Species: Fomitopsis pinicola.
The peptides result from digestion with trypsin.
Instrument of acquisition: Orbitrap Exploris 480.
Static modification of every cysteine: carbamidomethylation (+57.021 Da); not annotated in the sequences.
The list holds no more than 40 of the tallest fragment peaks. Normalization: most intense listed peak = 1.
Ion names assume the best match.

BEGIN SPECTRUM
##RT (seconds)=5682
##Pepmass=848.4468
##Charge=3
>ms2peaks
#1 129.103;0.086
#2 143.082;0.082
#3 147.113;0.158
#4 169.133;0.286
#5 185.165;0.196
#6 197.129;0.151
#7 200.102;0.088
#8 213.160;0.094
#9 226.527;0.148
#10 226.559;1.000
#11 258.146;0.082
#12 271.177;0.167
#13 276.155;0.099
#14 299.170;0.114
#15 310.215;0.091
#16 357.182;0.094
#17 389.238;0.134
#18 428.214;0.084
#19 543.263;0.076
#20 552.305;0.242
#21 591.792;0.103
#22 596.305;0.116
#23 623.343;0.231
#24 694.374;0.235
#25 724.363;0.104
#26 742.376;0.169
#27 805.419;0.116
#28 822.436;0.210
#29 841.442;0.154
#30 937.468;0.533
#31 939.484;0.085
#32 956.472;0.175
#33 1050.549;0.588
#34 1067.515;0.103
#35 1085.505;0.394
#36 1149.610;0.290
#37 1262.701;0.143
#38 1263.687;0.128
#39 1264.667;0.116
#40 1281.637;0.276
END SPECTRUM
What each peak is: y1 147.11, y2 276.16, y3 389.24, y4 552.31, y5 623.34, y6 694.37, y7 822.44, y8 937.47, y9 1050.55, y10 1149.61, y11 1262.70, b2 143.08, b3 200.10, b4 299.17, b5 428.21, b8 742.38, b9 841.44, b10 956.47, b11 1085.51, b13 1281.64, y1-H2O 129.10, y2-H2O 258.15, y7-NH3 805.42, b7-H2O 596.31, b8-H2O 724.36, b11-H2O 1067.52, a4 271.18, int(PV-CO) 169.13, int(VL-CO) 185.17, int(PV) 197.13, int(VL) 213.16, int(PVL) 310.22
Proposed peptides:
1. AAGVESVQVDEPVLVLDQAAYLEK, 0.99
Formula: C113H183N27O39 | From protein: 5-methyltetrahydropteroyltriglutamate--homocysteine S-methyltransferase (FOMPIDRAFT_1022298, S8EFF6) | Residues: 201-224 | Order taken from the database: S6-Q8, P12-V13